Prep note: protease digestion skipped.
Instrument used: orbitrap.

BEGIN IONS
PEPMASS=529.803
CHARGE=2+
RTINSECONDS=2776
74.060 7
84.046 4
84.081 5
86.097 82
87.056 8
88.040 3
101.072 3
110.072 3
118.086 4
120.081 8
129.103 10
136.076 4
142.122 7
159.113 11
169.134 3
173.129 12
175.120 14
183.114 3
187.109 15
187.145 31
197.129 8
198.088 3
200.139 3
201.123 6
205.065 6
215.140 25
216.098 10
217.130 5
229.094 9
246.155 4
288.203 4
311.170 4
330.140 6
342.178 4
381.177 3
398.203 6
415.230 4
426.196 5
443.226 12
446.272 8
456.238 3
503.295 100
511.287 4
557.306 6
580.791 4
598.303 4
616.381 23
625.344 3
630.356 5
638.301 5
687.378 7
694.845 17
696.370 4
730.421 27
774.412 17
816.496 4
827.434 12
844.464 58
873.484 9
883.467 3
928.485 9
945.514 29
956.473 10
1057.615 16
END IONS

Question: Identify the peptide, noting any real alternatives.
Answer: ITNNIGSIAR
Confidence: very high

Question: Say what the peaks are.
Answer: 74.060 = T immonium | 86.097 = L/I immonium | 87.056 = N immonium | 173.129 = internal-SI-CO | 175.120 = y1 | 183.114 = internal-SI-H2O | 187.145 = a2 | 197.129 = b2-H2O | 198.088 = internal-TN-H2O | 201.123 = internal-SI | 215.140 = b2 | 216.098 = internal-TN | 229.094 = internal-NN | 246.155 = y2 | 311.170 = b3-H2O | 330.140 = internal-TNN | 342.178 = internal-NNI | 415.230 = a4 | 426.196 = b4-NH3 | 443.226 = b4 | 446.272 = y4 | 503.295 = y5 | 616.381 = y6 | 730.421 = y7 | 827.434 = y8-NH3 | 844.464 = y8 | 928.485 = y9-NH3 | 945.514 = y9

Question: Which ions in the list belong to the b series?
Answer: b2 and b4.